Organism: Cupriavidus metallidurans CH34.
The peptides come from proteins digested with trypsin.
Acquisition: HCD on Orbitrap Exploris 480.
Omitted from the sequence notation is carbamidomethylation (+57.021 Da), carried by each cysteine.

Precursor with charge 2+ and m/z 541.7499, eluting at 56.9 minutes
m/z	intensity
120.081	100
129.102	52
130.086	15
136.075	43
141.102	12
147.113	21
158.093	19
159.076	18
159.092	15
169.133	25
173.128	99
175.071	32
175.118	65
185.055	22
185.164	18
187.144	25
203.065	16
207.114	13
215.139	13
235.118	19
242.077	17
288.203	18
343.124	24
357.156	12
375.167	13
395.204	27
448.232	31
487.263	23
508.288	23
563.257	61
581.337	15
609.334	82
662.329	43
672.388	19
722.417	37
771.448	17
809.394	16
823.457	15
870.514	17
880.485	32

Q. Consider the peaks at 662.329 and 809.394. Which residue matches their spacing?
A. Subtraction gives 147.065, which matches the residue mass of phenylalanine (F) (147.068).

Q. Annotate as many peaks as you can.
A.
120.081	imm. F
158.093	y1-NH3
159.076	a2
175.118	y1
448.232	y3
563.257	y4
662.329	y5
809.394	y6

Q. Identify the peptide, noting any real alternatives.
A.
1) EGSFVDLCR | 0.99
Apparently also in the isolation window: DSGTITLGYR (2+), giving b2 203.065, y3 395.204, y4 508.288, y5 609.334, y6 722.417, y8 880.485